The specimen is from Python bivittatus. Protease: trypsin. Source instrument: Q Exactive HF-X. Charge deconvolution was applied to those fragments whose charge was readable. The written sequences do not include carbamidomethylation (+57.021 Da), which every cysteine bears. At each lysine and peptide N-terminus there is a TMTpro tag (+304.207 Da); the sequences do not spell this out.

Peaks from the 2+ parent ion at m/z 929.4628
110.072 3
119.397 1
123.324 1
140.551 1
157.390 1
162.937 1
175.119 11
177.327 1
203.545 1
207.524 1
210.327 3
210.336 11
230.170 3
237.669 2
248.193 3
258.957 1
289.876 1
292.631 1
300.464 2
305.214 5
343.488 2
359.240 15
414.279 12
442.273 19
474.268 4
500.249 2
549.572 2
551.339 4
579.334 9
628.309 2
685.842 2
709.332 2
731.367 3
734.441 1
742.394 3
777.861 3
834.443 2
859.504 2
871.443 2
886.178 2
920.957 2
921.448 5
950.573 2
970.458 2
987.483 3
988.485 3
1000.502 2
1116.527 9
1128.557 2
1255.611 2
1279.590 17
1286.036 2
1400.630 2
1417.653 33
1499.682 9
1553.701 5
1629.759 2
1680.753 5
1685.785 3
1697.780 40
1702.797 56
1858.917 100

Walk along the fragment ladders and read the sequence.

The precursor m/z of 929.4628 at charge 2+ translates to a neutral mass of 1856.911 Da.

y ladder, read from the C-terminal end, beginning with water plus a proton (19.018):
y1 175.119: +156.101 = R
y3 359.240: +184.121 = a gap consistent with A + L/I
y4 474.268: +115.028 = D
y6 731.367: +257.099 = a gap consistent with A + W, or C(+57.02) + P, or E + Q
y8 987.483: +256.116 = a gap consistent with Q + Q
y9 1116.527: +129.044 = E
y10 1279.590: +163.063 = Y
Intact peptide (MH+) less the final y ion: 578.33 = a gap consistent with H + H, after taking off the terminal +304.21

Reading from the N-terminal end, the b series starts at a proton (1.007):
b1 442.273: +441.266 = H with the terminal +304.21
b2 579.334: +137.061 = H
b3 742.394: +163.060 = Y
b4 871.443: +129.049 = E
b? 1255.611: +384.168 = an open gap
b? 1499.682: +244.071 = a gap consistent with D + E, or M(+15.99) + P
Going from the last b ion to the whole peptide (MH+ minus water): 340.23 = an open gap

Given the precursor mass, the b ion at 1255.611 and the y ion at 731.367 break bonds that are 128.05 apart: Q
Given the precursor mass, the b ion at 1255.611 and the y ion at 474.268 break bonds that are 129.05 apart: E

Putting the steps together: HHYE<gap 256.116>QED<gap 184.121>R. This is not a full sequence.

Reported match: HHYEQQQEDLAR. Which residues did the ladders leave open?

256.116 = QQ (calculated 256.117)
184.121 = LA (calculated 184.121)
Total: 1856.909 Da calculated, 1856.911 Da from the precursor.

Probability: 99%
Interpreted peaks: 110.072 H immonium | 175.119 y_1 | 305.214 intact tag | 359.240 y_3 | 414.279 a_1 | 442.273 b_1 | 474.268 y_4 | 551.339 a_2 | 579.334 b_2 | 628.309 b_7++ | 731.367 y_6 | 742.394 b_3 | 871.443 b_4 | 970.458 y_8-NH3 | 987.483 y_8 | 988.485 y_8 M+1 | 1116.527 y_9 | 1255.611 b_7 | 1279.590 y_10 | 1499.682 b_9